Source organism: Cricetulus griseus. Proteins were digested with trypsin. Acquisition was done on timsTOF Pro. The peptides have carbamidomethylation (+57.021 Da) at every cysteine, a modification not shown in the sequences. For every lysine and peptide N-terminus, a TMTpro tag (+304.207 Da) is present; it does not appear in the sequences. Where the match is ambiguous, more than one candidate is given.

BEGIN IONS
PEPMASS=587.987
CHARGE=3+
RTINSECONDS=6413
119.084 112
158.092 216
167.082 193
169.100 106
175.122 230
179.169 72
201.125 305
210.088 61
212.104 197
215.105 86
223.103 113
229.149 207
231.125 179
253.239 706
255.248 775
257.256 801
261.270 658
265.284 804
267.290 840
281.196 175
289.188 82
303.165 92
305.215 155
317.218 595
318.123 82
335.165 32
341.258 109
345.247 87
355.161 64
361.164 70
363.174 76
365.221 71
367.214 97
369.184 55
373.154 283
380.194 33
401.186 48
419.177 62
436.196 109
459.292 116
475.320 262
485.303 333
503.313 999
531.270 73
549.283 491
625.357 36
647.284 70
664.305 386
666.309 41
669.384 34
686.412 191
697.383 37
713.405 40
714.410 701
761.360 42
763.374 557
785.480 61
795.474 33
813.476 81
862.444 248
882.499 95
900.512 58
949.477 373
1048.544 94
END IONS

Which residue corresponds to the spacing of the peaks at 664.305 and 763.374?
The residue mass of valine (V) is 99.068, which matches the gap of 99.069.

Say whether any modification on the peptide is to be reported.
No.

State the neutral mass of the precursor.
1760.939 Da, obtained as 3 × (m/z − 1.00728).

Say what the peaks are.
158.092,y1-NH3+
175.122,y1+
210.088,y3-NH3++
305.215,tag ion
318.123,y2-NH3+
419.177,y3-NH3+
436.196,y3+
475.320,a2+
485.303,b2-H2O+
503.313,b2+
531.270,y4-H2O+
549.283,y4+
647.284,y5-NH3+
664.305,y5+
686.412,a4+
697.383,b4-NH3+
714.410,b4+
763.374,y6+
785.480,a5+
795.474,b5-H2O+
813.476,b5+
862.444,y7+
882.499,b6-H2O+
900.512,b6+
949.477,y8+
1048.544,y9+

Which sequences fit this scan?
PTPNVSVVDLTCR
Est. probability: 99%

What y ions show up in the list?
y1, y3, y4, y5, y6, y7, y8 and y9.

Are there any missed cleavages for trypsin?
Missed cleavages: none.

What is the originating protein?
Glyceraldehyde-3-phosphate dehydrogenase (GAPDH, P17244), residues 234 to 246 (other genes whose proteins hold it: 14).

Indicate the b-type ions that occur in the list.
b2, b4, b5 and b6.